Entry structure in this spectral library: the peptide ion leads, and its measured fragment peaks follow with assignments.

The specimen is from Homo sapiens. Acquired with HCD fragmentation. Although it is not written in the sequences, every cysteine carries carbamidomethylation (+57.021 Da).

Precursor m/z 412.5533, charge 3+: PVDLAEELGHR
110.07/0.08 [immonium H]
120.08/0.07
129.10/0.08
156.59/0.06 [y2^2+]
169.13/0.40 [a2]
175.12/0.32 [y1]
185.10/0.08 [y3^2+]
195.09/0.05 [internal GH]
197.13/0.15 [b2]
201.09/0.06 [internal AE]
201.12/0.33 [internal DL-28]
229.12/0.20 [internal DL]
241.08/0.05
241.65/0.12 [y4^2+]
297.16/0.13 [y5-18^2+]
300.16/0.09 [internal DLA]
312.15/0.41 [b3]
352.17/0.06 [y3-17]
361.68/0.06 [y6-18^2+]
369.20/1.00 [y3]
397.25/0.12 [a4]
406.21/0.06 [y7^2+]
425.24/0.25 [b4]
462.75/0.06 [y8^2+]
468.29/0.09 [a5]
482.29/0.57 [y4]
496.28/0.22 [b5]
520.27/0.11 [y9^2+]
532.33/0.08
569.80/0.05 [y10^2+]
593.32/0.10 [y5-18]
598.34/0.14
611.33/0.35 [y5]
625.32/0.17 [b6]
722.36/0.07 [y6-18]
727.38/0.07
740.37/0.27 [y6]
754.36/0.11 [b7]
793.40/0.05 [y7-18]
811.41/0.28 [y7]
Conf.: 99%

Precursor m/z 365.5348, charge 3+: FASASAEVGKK
110.07/0.05
120.08/1.00 [immonium F]
129.10/0.33 [y1-18]
130.09/0.05 [y1-17]
131.08/0.30 [internal AS-28]
136.08/0.18
147.11/0.10 [y1]
157.13/0.19
159.08/0.23 [internal AS]
175.12/0.05
185.04/0.13
185.13/0.04
186.12/0.13 [internal GK]
191.12/0.28 [a2]
203.05/0.21
212.10/0.04
219.11/0.11 [b2]
275.21/0.04 [y2]
285.19/0.05 [internal VGK]
306.99/0.03
332.20/0.04
332.23/0.21 [y3]
359.71/0.09 [y7^2+]
360.20/0.04
395.23/0.10 [y8^2+]
407.23/0.03
429.74/0.04 [y9-18^2+]
431.24/0.14
431.30/0.13 [y4]
438.74/0.12 [y9^2+]
474.26/0.04 [y10^2+]
542.33/0.03 [y5-18]
546.29/0.20
560.34/0.05 [y5]
616.31/0.03
631.38/0.10 [y6]
715.33/0.03
718.41/0.45 [y7]
789.45/0.14 [y8]
1064.78/0.03
Conf.: 99%

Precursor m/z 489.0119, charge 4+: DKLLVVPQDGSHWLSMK
110.07/0.17 [immonium H]
115.09/0.24
120.08/0.31
129.10/0.38 [y1-18]
130.09/0.24 [y1-17]
147.11/0.36 [y1]
159.09/0.24 [immonium W]
191.12/0.22
198.12/0.14
226.12/0.35 [b2-18]
227.18/0.14 [internal LL]
244.13/0.11 [b2]
278.15/0.17 [y2]
297.64/0.12
339.20/0.15 [b3-18]
341.15/0.13 [internal PQD]
357.21/0.15 [b3]
365.19/0.31 [y3]
411.26/0.10
429.20/0.36 [y11^3+]
454.34/0.11 [internal KLLV]
456.28/0.22
470.30/0.37 [b4]
478.27/0.20 [y4]
482.33/0.20
495.73/0.14
530.75/0.13 [y9^2+]
541.37/0.24 [a5]
569.37/1.00 [b5]
585.77/0.15 [y10-18^2+]
586.27/0.34 [y10-17^2+]
594.78/0.10 [y10^2+]
622.26/0.19 [internal PQDGSH]
625.79/0.15
643.30/0.58 [y11^2+]
664.35/0.22 [y5]
668.43/0.12 [b6]
757.48/0.15
945.46/0.12 [y8]
1060.49/0.31 [y9]
Conf.: 99%

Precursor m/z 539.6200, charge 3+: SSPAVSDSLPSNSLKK
129.07/0.10
129.10/0.12 [y1-18]
141.10/0.13 [internal PA-28]
147.08/0.25 [a2]
147.11/0.11 [y1]
169.10/0.23 [internal PA]
175.07/0.13 [b2]
175.12/0.04
217.14/0.05
234.12/0.05
244.13/0.04 [a3]
268.17/0.10 [internal PAV]
275.21/0.04 [y2]
284.01/0.06
299.06/0.10
301.06/0.18
306.99/0.05
378.23/0.04 [y7-18^2+]
387.23/0.48 [y7^2+]
418.04/0.05
440.75/0.04
454.98/0.14
464.96/0.17
470.23/0.11 [internal PAVSD]
481.60/0.37 [y14^3+]
557.26/0.23 [internal PAVSDS]
588.32/0.13 [y11^2+]
636.31/0.09
637.84/0.08
638.35/0.10
652.32/0.11
670.34/0.04
673.37/0.11 [y13^2+]
676.40/0.16 [y6]
721.90/0.27 [y14^2+]
765.40/0.14
773.45/1.00 [y7]
832.42/0.05
973.57/0.06 [y9]
1175.61/0.08
Conf.: 99%